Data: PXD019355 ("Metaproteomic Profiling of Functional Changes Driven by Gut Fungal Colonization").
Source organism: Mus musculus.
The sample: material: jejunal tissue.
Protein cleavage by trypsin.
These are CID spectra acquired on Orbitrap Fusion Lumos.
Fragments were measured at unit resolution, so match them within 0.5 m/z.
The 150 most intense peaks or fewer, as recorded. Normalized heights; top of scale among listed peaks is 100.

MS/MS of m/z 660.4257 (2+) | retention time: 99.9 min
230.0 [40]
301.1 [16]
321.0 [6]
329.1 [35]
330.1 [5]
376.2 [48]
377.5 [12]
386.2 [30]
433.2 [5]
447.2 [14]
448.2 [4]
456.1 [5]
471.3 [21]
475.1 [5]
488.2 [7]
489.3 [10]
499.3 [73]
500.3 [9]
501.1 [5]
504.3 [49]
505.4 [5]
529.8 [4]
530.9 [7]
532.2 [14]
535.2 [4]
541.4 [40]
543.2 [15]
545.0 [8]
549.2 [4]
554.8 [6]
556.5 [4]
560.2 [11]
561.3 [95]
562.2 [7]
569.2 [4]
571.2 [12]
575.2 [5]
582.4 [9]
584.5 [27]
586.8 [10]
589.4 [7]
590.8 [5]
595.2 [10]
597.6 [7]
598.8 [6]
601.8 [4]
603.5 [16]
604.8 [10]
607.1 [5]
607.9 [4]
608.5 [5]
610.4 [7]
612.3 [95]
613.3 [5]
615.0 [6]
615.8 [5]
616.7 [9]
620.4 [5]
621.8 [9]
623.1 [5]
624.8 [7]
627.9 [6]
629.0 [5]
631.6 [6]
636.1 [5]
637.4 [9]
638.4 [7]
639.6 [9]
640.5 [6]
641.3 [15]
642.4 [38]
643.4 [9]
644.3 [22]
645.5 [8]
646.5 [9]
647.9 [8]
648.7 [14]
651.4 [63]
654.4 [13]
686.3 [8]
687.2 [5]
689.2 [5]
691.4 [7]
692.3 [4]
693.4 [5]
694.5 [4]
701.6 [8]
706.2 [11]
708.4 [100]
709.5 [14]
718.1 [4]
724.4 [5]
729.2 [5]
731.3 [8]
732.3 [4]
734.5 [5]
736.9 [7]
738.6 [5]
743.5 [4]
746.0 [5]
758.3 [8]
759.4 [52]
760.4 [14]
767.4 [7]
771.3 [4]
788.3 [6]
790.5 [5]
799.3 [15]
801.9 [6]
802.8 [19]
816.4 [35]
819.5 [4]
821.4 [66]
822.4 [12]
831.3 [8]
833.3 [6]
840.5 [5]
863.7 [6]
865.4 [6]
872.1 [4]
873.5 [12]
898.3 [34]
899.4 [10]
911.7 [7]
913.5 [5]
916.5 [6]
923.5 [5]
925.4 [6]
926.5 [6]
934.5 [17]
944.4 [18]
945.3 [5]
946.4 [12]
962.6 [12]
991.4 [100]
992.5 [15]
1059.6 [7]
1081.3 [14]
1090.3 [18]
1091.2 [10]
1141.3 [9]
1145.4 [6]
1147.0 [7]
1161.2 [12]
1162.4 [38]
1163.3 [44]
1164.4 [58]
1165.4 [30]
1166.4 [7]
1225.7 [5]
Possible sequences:
1) (+229.16)-VGLLFGGAK(+229.16) - very high
Modifications: a TMT 6/10/11-plex tag on the N-terminus and a TMT 6/10/11-plex tag on K9; Formula: C57[13C]8H108N12[15N]2O14; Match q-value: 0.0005; Source protein: Hexokinase HKDC1 (Hkdc1, Q91W97); Position in protein: 316-324; Measured neutral mass: 1318.837 Da; Order taken from the database: none
Fragment ions:
301.1,a1
329.1,b1
376.2,y1
386.2,b2
447.2,y2
448.2,y2+i
471.3,a3
499.3,b3
500.3,b3+i
504.3,y3
505.4,y3+i
561.3,y4
562.2,y4+i
612.3,b4
613.3,b4+i
651.4,prec-H2O^2
691.4,y5-NH3
692.3,y5-NH3+i
708.4,y5
709.5,y5+i
759.4,b5
760.4,b5+i
816.4,b6
821.4,y6
822.4,y6+i
873.5,b7
926.5,b8-H2O
934.5,y7
944.4,b8
945.3,b8+i
991.4,y8
992.5,y8+i